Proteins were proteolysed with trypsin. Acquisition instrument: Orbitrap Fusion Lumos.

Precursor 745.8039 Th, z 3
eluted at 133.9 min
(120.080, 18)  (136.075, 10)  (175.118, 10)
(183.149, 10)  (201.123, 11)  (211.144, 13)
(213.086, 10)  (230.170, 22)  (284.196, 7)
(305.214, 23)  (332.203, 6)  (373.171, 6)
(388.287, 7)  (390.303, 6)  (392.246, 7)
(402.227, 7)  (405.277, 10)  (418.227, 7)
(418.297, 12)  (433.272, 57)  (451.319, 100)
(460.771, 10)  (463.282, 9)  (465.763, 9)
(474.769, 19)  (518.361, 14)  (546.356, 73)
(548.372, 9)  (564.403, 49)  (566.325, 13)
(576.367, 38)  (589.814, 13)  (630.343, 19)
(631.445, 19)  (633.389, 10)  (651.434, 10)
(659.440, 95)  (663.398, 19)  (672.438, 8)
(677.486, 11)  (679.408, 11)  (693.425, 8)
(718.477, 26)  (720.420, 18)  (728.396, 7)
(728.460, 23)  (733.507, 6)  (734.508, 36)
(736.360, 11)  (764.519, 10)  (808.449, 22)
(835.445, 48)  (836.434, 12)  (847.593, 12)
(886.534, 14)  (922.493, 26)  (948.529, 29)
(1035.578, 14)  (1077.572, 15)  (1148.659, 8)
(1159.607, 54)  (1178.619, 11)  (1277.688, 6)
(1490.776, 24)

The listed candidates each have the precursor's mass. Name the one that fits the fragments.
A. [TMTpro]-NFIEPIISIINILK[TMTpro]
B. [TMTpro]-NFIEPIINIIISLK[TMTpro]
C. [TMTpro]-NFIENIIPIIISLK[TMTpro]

Best fit: C

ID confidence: very high
Matched peaks: 120.080 -> F immonium | 305.214 -> tag ion | 451.319 -> y1 | 564.403 -> y2 | 566.325 -> b2 | 651.434 -> y3 | 679.408 -> b3 | 764.519 -> y4 | 808.449 -> b4 | 922.493 -> b5 | 1035.578 -> b6 | 1148.659 -> b7